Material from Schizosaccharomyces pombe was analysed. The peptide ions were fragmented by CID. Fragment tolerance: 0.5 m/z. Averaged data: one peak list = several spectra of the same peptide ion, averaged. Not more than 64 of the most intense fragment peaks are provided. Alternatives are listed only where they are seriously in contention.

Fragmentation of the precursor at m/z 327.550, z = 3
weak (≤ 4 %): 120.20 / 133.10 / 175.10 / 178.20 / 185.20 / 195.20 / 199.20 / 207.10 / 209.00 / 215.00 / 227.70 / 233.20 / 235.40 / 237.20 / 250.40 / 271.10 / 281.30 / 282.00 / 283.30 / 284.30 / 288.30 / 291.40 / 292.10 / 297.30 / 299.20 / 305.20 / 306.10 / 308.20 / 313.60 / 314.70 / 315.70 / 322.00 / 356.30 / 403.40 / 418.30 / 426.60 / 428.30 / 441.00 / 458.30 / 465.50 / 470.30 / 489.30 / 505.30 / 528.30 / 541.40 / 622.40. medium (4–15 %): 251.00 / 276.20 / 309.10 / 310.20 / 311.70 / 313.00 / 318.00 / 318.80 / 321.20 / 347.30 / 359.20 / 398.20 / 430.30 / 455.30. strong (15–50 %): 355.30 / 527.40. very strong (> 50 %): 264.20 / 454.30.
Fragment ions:
175.10 y1
227.70 b4^2
264.20 y5^2
276.20 b5^2
288.30 y2
311.70 b6^2
347.30 b7^2
355.30 b3
356.30 b3 13C
359.20 y3
430.30 y4
454.30 b4
455.30 b4 13C
527.40 y5
528.30 y5 13C
Likeliest peptide: RVVVPAALR
Chance of being right: 99%
Calculated mass: 979.6291 Da